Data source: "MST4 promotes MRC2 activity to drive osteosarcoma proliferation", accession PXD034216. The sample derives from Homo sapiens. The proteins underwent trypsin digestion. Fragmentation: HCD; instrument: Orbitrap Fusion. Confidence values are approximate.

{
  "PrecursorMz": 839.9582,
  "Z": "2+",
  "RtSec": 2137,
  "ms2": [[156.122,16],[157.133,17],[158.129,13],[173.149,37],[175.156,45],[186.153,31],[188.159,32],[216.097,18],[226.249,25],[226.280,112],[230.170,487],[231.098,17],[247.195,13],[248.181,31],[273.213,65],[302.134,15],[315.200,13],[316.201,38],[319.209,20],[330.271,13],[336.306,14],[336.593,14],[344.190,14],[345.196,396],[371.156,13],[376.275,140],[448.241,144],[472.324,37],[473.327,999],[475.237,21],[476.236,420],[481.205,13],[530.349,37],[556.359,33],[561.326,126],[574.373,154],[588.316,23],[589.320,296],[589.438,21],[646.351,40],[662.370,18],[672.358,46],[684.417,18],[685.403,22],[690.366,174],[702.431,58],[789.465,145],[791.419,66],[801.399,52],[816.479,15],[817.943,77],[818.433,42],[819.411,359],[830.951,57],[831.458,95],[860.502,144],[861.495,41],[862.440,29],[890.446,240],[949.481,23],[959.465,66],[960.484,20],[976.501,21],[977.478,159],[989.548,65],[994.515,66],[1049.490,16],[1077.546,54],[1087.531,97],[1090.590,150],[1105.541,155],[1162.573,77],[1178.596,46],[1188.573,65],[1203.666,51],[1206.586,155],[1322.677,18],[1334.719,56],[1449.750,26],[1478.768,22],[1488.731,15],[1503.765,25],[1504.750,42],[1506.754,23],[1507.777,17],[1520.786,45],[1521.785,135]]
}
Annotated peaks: 376.275 [y_1 +K[TMT6plex]]; 473.327 [y_2 +P]; 574.373 [y_3 +T]; 702.431 [y_4 +Q]; 789.465 [y_5 +S]; 860.502 [y_6 +A]; 989.548 [y_7 +E]; 1090.590 [y_8 +T]; 1203.666 [y_9 +I]; 1334.719 [y_10 +M]; 345.196 [b_1 +[TMT6plex]-D]; 476.236 [b_2 +M]; 589.320 [b_3 +I]; 690.366 [b_4 +T]; 819.411 [b_5 +E]; 890.446 [b_6 +A]; 977.478 [b_7 +S]; 1105.541 [b_8 +Q]; 1206.586 [b_9 +T]; 556.359 [y_3-18]; 684.417 [y_4-18]; 685.403 [y_4-17]; 672.358 [b_4-18]; 801.399 [b_5-18]; 959.465 [b_7-18]; 1087.531 [b_8-18]; 1188.573 [b_9-18]; 448.241 [a_2]; 561.326 [a_3]; 662.370 [a_4]; 791.419 [a_5]; 949.481 [a_7]; 1077.546 [a_8]; 1178.596 [a_9]; 830.951 [prec-18^2]; 216.097 [int(SQ)]; 231.098 [int(TE)]; 302.134 [int(TEA)]; 230.170 [intact tag]; 831.458 [prec-18^2+i]
Peptide call: [TMT6plex]-DMITEASQTPK[TMT6plex]
Estimated probability: 99%
Modifications: a TMT 6/10/11-plex tag on the N-terminus and a TMT 6/10/11-plex tag on K11 | Chemical formula: C66[13C]8H125N15[15N]2O24S | Precursor mass error: +0.3 ppm | Matched intensity: 79% | Bond coverage: 10 of 10 | Species: Homo sapiens | Stretches of unproven order: none